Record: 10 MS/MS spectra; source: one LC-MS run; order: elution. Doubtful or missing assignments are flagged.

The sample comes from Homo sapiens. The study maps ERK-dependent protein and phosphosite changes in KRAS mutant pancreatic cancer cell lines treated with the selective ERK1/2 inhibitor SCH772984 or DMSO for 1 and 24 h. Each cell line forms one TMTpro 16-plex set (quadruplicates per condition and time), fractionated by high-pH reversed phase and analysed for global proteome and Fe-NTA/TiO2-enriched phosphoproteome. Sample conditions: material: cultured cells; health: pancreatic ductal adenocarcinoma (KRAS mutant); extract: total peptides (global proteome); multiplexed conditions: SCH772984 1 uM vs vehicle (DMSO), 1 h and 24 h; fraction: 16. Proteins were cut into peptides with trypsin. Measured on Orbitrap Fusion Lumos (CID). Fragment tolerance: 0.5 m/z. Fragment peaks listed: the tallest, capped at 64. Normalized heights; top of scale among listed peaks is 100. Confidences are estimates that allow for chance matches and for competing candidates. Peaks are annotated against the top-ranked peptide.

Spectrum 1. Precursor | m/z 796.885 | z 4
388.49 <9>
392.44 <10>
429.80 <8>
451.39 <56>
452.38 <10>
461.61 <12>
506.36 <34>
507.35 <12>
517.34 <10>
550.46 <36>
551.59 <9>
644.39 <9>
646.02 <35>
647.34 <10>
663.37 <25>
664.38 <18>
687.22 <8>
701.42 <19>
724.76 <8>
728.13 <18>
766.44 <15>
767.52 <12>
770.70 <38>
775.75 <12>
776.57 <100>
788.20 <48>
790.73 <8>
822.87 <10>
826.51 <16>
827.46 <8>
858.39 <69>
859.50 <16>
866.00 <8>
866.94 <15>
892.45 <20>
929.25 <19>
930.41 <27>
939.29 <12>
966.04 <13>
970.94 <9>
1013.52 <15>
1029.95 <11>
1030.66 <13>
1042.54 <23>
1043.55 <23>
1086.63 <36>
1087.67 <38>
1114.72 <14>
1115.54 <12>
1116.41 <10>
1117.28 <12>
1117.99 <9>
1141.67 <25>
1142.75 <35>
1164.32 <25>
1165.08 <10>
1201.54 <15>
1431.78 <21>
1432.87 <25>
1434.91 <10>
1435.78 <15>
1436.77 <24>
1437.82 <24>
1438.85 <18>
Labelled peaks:
517.34  y4
858.39  y7 +PDE
429.80  y7++
770.70  y10++ +SYK[TMTpro]
892.45  y12++ +DQ
966.04  y13++ +M[Oxidation]
1029.95  y14++ +Q
687.22  y14+++
1086.63  y15++ +L
724.76  y15+++
1013.52  b6
822.87  b11++
1164.32  b14++ +SYK[TMTpro]
1435.78  y9-H2O
1436.77  y9-NH3
646.02  y8++ or y5
859.50  y7 iso1
1437.82  y9-NH3 iso1
Sequence: [TMTpro]-N[Deamidated]GNYC[Carbamidomethyl]VLQM[Oxidation]DQSYK[TMTpro]PDENEVR
Estimated confidence: 0.80
Competing matches: [TMTpro]-NGN[Deamidated]YC[Carbamidomethyl]VLQM[Oxidation]DQSYK[TMTpro]PDENEVR, 0.10
These differ only in where the modification sits.

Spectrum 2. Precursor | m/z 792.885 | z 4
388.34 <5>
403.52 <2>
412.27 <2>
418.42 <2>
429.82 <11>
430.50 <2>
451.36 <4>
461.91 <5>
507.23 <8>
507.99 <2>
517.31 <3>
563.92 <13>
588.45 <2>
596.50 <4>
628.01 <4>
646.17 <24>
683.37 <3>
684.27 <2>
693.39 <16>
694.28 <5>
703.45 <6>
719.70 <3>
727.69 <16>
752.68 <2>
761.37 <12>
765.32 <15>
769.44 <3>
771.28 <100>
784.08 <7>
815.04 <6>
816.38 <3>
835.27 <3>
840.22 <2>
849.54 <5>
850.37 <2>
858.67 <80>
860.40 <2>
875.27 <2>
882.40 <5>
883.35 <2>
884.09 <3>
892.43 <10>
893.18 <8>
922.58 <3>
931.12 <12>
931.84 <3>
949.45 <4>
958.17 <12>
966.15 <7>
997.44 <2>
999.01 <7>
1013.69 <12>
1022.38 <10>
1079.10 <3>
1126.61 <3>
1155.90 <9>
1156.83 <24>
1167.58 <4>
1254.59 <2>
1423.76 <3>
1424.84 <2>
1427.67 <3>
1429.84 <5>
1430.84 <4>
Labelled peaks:
403.52  y3 +EVR
517.31  y4 +N
761.37  y6 +DE
429.82  y7++ +P
727.69  y9++ +YK[TMTpro]
771.28  y10++ +S
835.27  y11++ +Q
958.17  y13++ +MD
1022.38  y14++ +Q
1013.69  b6
1126.61  b7 +L
563.92  b7++
1254.59  b8 +Q
693.39  b9++ +M
815.04  b11++ +DQ
1155.90  b14++ +SYK[TMTpro]
931.12  b13-H2O++
646.17  y8++ or y5
858.67  b12++ or y7
892.43  y12++ or y19-H2O+++
Sequence: [TMTpro]-N[Deamidated]GNYC[Carbamidomethyl]VLQMDQSYK[TMTpro]PDENEVR
Estimated confidence: 0.90
Competing matches: [TMTpro]-NGN[Deamidated]YC[Carbamidomethyl]VLQMDQSYK[TMTpro]PDENEVR, 0.10
These differ only in where the modification sits.

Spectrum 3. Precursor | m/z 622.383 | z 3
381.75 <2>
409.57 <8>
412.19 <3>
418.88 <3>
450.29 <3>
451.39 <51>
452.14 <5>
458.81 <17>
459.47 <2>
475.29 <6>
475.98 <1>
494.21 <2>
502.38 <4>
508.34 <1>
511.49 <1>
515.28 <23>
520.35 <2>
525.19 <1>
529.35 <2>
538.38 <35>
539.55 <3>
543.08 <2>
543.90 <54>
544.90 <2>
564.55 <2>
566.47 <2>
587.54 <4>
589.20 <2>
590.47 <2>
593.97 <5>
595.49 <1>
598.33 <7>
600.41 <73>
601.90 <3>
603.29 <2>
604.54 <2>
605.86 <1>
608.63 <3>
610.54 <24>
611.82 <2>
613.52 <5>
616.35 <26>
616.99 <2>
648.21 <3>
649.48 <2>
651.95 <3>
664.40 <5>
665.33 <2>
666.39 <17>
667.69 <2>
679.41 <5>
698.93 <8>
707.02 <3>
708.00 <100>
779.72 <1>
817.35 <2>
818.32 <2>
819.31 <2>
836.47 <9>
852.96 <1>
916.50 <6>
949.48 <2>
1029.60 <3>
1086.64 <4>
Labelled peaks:
451.39  y1 +K[TMTpro]
538.38  y2 +S
666.39  y3 +Q
836.47  y5 +GL
475.29  y6++ +L
916.50  b6
458.81  b6++
1029.60  b7 +L
515.28  b7++
1086.64  b8 +G
543.90  b8++
600.41  b9++ +L
664.40  b10++ +Q
708.00  b11++ +S
698.93  b11-H2O++
616.35  precursor-H2O+++
539.55  y2 iso1
Sequence: [TMTpro]-NADVIVLGLQSK[TMTpro]
Estimated confidence: 0.99

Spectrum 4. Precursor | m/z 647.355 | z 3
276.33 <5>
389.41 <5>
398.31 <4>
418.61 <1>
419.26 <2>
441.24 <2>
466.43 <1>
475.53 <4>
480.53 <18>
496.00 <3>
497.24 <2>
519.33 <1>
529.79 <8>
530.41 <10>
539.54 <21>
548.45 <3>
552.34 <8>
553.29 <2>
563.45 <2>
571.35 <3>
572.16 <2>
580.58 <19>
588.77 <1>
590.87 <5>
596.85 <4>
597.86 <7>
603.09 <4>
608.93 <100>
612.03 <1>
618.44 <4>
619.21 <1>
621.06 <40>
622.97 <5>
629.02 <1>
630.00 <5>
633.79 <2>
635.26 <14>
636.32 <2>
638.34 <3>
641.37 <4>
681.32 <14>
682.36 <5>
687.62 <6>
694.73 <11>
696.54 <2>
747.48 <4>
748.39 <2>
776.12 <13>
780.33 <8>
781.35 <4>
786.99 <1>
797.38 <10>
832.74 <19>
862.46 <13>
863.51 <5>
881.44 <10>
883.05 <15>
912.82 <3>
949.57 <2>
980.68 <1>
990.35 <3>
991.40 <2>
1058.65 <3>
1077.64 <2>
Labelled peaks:
552.34  y4
681.32  y5 +E
780.33  y6 +V
881.44  y7 +T
1077.64  y9 +PV
539.54  y9++
596.85  y10++ +D
519.33  b2 +[TMTpro]-LT
618.44  b3 +V
747.48  b4 +E
862.46  b5 +D
480.53  b6++ +P
1058.65  b7 +V
529.79  b7++
580.58  b8++ +T
630.00  b9++ +V
694.73  b10++ +E
776.12  b11++ +Y
832.74  b12++ +I
883.05  b13++ +T
571.35  b8-H2O++
621.06  b9-H2O++
553.29  y4 iso1
682.36  y5 iso1
748.39  b4 iso1
781.35  y6 iso1
863.51  b5 iso1
Sequence: [TMTpro]-LTVEDPVTVEYITR with an M+1 precursor
Estimated confidence: 0.40
Competing matches: something else, 0.60

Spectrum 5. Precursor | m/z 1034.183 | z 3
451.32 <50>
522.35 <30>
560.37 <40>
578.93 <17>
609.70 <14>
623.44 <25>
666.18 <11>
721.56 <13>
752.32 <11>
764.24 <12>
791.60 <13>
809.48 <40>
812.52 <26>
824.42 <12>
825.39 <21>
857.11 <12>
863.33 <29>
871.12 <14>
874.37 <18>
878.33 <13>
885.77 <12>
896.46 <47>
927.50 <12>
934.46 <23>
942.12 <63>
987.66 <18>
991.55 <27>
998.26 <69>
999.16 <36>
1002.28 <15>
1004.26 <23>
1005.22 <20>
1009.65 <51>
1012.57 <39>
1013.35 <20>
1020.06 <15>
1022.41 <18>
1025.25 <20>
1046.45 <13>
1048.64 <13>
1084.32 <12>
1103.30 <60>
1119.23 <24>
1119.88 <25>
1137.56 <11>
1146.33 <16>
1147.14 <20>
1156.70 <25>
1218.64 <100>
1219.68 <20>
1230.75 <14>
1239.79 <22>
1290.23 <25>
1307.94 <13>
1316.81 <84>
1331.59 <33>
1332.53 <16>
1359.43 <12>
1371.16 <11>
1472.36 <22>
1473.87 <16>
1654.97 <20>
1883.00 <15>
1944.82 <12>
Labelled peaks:
451.32  y1 +K[TMTpro]
522.35  y2 +A
623.44  y3 +T
809.48  y5 +GE
896.46  y6 +S
1009.65  y7 +L
1156.70  y8 +M[Oxidation]
578.93  y8++
885.77  y14++
1883.00  y15 +L
942.12  y15++
1084.32  y18++ +NAV
1119.88  y19++ +A
863.33  b6
934.46  b7 +A
1048.64  b8 +N
560.37  b9++ +A
1218.64  b10 +V
1331.59  b11 +L
1944.82  b17
1046.45  b18++ +M[Oxidation]
1103.30  b19++ +L
1239.79  b22++ +SGE
1137.56  b20-H2O++
1230.75  b22-H2O++
1316.81  b24-H2O++
752.32  b13++ or y4
764.24  b5 or y11++
991.55  y16++ or y7-H2O
1219.68  b10 iso1
1332.53  b11 iso1
Sequence: [TMTpro]-AEGSDVANAVLDGAD[Dehydrated]C[Carbamidomethyl]IM[Oxidation]LSGETAK[TMTpro]
Estimated confidence: 0.50
Competing matches: [TMTpro]-AEGSDVANAVLD[Dehydrated]GADC[Carbamidomethyl]IM[Oxidation]LSGETAK[TMTpro], 0.35; something else, 0.15
These differ only in where the modification sits.

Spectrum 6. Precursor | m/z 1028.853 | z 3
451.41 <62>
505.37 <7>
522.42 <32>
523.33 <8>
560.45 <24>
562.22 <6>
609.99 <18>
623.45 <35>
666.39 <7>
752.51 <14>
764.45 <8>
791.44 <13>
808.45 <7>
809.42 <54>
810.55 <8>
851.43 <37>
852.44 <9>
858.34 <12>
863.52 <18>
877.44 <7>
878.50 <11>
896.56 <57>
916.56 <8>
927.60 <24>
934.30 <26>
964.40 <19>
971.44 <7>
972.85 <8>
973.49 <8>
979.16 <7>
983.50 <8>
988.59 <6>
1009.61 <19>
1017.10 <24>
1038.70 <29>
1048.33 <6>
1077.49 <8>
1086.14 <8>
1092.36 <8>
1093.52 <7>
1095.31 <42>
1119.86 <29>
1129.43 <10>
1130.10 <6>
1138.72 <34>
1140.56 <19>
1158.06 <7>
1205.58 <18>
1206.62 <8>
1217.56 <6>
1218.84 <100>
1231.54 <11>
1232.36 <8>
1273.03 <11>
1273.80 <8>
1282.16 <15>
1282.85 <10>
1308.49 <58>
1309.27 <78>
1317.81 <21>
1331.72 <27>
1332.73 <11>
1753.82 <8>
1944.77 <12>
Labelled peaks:
451.41  y1 +K[TMTpro]
522.42  y2 +A
623.45  y3 +T
752.51  y4 +E
809.42  y5 +G
896.56  y6 +S
1009.61  y7 +L
1140.56  y8 +M
1753.82  y14
877.44  y14++
934.30  y15++ +L
983.50  y16++ +V
1218.84  y21++
562.22  b3 +[TMTpro]-AEG
764.45  b5 +SD
863.52  b6 +V
560.45  b9++ +ANA
609.99  b10++ +V
1331.72  b11 +L
666.39  b11++
972.85  b17++
1038.70  b18++ +M
1095.31  b19++ +L
1138.72  b20++ +S
1231.54  b22++ +GE
1317.81  b24++ +TA
878.50  y6-H2O
1086.14  b19-H2O++
1158.06  b21-H2O++
1308.49  b24-H2O++
791.44  y12-H2O++ or y5-H2O
523.33  y2 iso1
810.55  y5 iso1
1332.73  b11 iso1
Sequence: [TMTpro]-AEGSDVANAVLD[Dehydrated]GADC[Carbamidomethyl]IMLSGETAK[TMTpro]
Estimated confidence: 0.55
Competing matches: [TMTpro]-AEGSDVANAVLDGAD[Dehydrated]C[Carbamidomethyl]IMLSGETAK[TMTpro], 0.30; something else, 0.15
These differ only in where the modification sits.

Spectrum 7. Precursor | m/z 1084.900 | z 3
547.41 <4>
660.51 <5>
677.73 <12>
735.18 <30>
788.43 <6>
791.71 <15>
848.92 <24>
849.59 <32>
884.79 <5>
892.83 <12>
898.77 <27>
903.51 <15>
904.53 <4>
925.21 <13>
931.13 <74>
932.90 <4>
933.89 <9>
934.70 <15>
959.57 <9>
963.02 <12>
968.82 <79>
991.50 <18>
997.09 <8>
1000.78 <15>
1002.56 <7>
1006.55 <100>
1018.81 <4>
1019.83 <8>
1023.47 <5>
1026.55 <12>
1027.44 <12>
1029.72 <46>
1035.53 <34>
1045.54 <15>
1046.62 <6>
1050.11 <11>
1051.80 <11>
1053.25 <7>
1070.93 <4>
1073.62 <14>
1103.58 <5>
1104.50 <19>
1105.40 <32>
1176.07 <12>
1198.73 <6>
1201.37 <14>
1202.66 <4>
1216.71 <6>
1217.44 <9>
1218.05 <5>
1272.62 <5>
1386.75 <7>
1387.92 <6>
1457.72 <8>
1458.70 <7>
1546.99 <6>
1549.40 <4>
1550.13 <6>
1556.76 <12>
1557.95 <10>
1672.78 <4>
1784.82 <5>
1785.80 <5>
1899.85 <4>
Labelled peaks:
1045.54  y10
1201.37  y11 +R
1272.62  y12 +A
1386.75  y13 +N
1457.72  y14 +A
1556.76  y15 +V
1784.82  y17 +LD
1899.85  y18 +D
1176.07  y22++
547.41  b2 +[TMTpro]-EI
660.51  b3 +I
788.43  b4 +Q
903.51  b5 +D
1002.56  b6 +V
1103.58  b7 +T
1216.71  b8 +L
677.73  b9++ +H
735.18  b10++ +D
791.71  b11++ +L
848.92  b12++ +D
898.77  b13++ +V
933.89  b14++ +A
991.50  b15++ +N
1026.55  b16++ +A
1104.50  b17++ +R
1217.44  b19++ +PQ
931.13  b23+++
968.82  b24+++ +I
1006.55  b25+++ +L
1035.53  b26+++ +S
1198.73  b8-H2O
892.83  y17++ or b22+++
904.53  b5 iso1
1046.62  y10 iso1
1387.92  y13 iso1
1458.70  y14 iso1
1557.95  y15 iso1
1785.80  y17 iso1
Sequence: [TMTpro]-EIIQDVTLHDLDVANARPQGGQDILSM
Estimated confidence: 0.99

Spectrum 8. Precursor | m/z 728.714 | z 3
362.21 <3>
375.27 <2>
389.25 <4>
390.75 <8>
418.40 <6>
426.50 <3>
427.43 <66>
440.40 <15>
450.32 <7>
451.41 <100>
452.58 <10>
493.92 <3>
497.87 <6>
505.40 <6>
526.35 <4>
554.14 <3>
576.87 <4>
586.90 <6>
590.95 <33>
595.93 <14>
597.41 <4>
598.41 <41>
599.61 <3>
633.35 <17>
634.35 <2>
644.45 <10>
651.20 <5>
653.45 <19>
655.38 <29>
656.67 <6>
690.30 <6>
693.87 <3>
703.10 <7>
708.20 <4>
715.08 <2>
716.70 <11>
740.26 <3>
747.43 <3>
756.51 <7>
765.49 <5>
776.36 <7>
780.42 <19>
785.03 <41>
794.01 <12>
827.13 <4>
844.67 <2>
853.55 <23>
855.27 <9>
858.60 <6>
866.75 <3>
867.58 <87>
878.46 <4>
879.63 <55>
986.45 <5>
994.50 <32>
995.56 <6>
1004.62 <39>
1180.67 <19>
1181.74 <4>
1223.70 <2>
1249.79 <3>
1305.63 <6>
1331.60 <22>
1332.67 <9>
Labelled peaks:
451.41  y1 +K[TMTpro]
598.41  y2 +F
655.38  y3 +G
756.51  y4 +T
853.55  y5 +P
427.43  y5++
1004.62  y6 +C[Trioxidation]
595.93  y7++ +W
1305.63  y8 +D
653.45  y8++
703.10  y9++ +V
776.36  y10++ +F
505.40  b2 +[TMTpro]-SI
633.35  b3 +Q
780.42  b4 +F
879.63  b5 +V
440.40  b5++
994.50  b6 +D
497.87  b6++
1180.67  b7 +W
590.95  b7++
1331.60  b8 +C[Trioxidation]
715.08  b9++ +P
765.49  b10++ +T
794.01  b11++ +G
867.58  b12++ +F
644.45  y8-H2O++
785.03  b11-H2O++
452.58  y1 iso1
634.35  b3 iso1
995.56  b6 iso1
1181.74  b7 iso1
1332.67  b8 iso1
Sequence: [TMTpro]-SIQFVDWC[Trioxidation]PTGFK[TMTpro]
Estimated confidence: 0.90

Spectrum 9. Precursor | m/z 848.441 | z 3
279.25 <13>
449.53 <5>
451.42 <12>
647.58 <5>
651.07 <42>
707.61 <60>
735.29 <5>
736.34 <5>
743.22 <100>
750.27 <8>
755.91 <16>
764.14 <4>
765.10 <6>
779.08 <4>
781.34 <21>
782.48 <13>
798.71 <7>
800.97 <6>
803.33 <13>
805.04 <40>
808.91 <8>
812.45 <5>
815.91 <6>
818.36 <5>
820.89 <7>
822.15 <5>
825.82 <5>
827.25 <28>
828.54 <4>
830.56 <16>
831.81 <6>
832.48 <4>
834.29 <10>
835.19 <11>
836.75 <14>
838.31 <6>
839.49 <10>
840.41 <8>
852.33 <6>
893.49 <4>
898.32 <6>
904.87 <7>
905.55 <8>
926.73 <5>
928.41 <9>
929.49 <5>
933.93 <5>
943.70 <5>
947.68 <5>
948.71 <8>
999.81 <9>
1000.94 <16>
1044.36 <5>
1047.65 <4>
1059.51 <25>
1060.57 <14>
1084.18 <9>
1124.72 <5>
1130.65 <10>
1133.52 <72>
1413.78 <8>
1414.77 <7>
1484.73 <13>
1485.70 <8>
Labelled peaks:
279.25  y2 +FL
735.29  y7
834.29  y8 +V
1059.51  y10 +PQ
1130.65  y11 +A
803.33  b4
651.07  b9++
1413.78  b10 +I
707.61  b10++
1484.73  b11 +A
743.22  b11++
904.87  b14++ +PQV
1133.52  b19++
1060.57  y10 iso1
1414.77  b10 iso1
1485.70  b11 iso1
Sequence: [TMTpro]-NTPWPEAEAIAPQVGNDAVFL
Estimated confidence: 0.90

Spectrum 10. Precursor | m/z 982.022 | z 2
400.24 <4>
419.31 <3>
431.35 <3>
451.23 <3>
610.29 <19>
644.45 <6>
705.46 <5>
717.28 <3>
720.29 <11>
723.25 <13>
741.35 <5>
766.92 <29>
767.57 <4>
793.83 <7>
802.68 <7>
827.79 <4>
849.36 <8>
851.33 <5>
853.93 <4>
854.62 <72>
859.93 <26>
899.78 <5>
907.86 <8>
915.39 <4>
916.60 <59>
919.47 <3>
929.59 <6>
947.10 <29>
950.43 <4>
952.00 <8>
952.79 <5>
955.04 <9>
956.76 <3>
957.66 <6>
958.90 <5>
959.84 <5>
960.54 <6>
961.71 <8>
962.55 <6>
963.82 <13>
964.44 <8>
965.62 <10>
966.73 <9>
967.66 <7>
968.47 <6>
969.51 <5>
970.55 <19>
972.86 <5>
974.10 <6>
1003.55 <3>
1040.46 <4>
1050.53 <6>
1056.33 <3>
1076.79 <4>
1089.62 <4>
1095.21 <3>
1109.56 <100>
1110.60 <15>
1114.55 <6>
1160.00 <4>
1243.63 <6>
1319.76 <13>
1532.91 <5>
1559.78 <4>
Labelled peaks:
431.35  y4
644.45  y6 +NV
854.62  y8 +PL
1114.55  y10 +EM
1243.63  y11 +E
419.31  b1 +[TMTpro]-N
720.29  b4 +TSI
849.36  b5 +E
1109.56  b7 +EM
1319.76  b9 +PL
1532.91  b11 +NV
960.54  b6-H2O
961.71  b6-NH3
950.43  a6
962.55  b6-NH3 iso1
1110.60  b7 iso1
Sequence: [TMTpro]-NTSIEEMPLNVADLI
Estimated confidence: 0.90